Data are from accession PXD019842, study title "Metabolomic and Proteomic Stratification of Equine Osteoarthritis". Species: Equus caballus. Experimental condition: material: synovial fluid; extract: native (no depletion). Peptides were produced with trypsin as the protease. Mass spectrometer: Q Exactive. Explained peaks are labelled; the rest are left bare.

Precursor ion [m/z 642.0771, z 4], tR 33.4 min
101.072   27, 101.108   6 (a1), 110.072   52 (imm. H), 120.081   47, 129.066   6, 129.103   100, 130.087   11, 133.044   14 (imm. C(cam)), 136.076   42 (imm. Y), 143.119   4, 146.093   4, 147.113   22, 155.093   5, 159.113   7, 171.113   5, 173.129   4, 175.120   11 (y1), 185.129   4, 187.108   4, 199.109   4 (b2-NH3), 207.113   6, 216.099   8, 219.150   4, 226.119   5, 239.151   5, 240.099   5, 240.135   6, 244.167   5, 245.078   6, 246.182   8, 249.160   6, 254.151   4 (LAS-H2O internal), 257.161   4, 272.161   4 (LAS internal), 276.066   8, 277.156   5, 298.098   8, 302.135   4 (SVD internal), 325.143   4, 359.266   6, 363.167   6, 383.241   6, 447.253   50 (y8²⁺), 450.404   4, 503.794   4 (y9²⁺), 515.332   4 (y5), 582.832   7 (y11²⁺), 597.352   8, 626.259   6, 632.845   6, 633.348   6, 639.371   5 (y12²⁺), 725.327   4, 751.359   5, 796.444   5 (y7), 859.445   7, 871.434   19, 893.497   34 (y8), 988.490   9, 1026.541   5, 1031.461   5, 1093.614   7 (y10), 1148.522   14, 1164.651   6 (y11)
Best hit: KSVDEYKDC[+57.0215]YLASIPSH[+57.0215]AVVAR (low, 40%)